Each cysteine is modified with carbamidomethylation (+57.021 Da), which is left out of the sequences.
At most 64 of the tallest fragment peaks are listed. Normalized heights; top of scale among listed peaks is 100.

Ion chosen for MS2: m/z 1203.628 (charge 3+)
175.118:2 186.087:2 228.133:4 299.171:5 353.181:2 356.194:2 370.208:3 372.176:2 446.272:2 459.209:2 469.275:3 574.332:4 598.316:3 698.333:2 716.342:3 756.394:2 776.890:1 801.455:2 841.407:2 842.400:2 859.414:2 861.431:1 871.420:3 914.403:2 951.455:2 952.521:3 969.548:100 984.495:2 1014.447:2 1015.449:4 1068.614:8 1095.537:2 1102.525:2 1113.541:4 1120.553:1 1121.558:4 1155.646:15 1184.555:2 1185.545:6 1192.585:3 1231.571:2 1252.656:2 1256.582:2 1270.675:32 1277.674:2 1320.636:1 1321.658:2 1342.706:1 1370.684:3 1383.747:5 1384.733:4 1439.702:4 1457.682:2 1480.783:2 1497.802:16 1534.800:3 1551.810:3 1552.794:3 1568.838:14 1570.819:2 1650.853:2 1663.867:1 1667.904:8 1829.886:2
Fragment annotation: nothing assigned
Sequences that fit: unidentified
Precursor neutral mass: 3607.862 Da

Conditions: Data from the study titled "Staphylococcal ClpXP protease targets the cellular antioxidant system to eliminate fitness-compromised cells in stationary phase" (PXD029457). The sample is from Staphylococcus aureus. The protease used was trypsin. Acquired on Orbitrap Fusion Lumos.